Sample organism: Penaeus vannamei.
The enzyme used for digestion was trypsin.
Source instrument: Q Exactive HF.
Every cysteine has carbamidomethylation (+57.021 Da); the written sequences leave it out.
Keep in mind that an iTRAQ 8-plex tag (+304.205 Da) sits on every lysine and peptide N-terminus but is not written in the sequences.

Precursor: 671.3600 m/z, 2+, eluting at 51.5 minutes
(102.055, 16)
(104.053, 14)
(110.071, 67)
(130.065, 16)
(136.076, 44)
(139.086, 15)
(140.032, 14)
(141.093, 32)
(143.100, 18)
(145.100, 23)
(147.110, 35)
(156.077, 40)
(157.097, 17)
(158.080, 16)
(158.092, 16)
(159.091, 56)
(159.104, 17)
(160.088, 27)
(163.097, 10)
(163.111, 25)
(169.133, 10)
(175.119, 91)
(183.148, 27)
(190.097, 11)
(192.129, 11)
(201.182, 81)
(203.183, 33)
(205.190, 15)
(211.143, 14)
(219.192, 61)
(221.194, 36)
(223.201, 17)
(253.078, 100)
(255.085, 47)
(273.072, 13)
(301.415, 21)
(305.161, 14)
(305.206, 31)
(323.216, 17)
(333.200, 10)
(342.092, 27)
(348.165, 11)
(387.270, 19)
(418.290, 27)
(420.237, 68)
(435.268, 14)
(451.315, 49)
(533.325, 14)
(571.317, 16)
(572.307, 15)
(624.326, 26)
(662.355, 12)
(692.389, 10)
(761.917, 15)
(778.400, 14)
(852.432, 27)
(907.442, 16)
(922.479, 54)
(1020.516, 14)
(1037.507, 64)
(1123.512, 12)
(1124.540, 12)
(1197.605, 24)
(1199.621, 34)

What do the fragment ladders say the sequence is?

The neutral mass calculated from the precursor m/z 671.3600 and charge 2+ is 1340.705 Da.

From the C-terminus, the y series, with water plus one proton (19.018) as its origin:
y1 175.119: +156.101 = R
y3 435.268: +260.149 = a mass that would fit F + L/I
y 922.479: +487.211 = a gap, not read here
End of the y ladder to MH+: 419.23 = D with the terminal +304.21

b ladder as read from the N-terminus, with a proton (1.007) as the base:
b1 420.237: +419.230 = D with the terminal +304.21
b2 533.325: +113.088 = L/I
b4 778.400: +245.075 = a mass that would fit M + N
b5 907.442: +129.042 = E
b6 1020.516: +113.074 = L/I
The gap from the last b ion to the whole peptide (MH+, less water) is 303.19, which corresponds to a mass that would fit F + R

Joining the ladders at b 1020.516 and y 175.119: 147.09 = F

That gives DL[245.075]ELFR; these steps do not settle the rest. Read L as L or I.

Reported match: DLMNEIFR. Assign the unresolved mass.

MN weighs 245.083, for the gap of 245.075.
The whole peptide comes to 1340.707 Da, against 1340.705 measured.

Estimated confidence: 95%
Identified fragments:
175.119: y1
435.268: y3
922.479: y7
420.237: b1
533.325: b2
778.400: b4
907.442: b5
1020.516: b6
158.092: y1-NH3
305.161: y2-NH3
662.355: prec-H2O^2+
102.055: imm(E)
104.053: imm(M)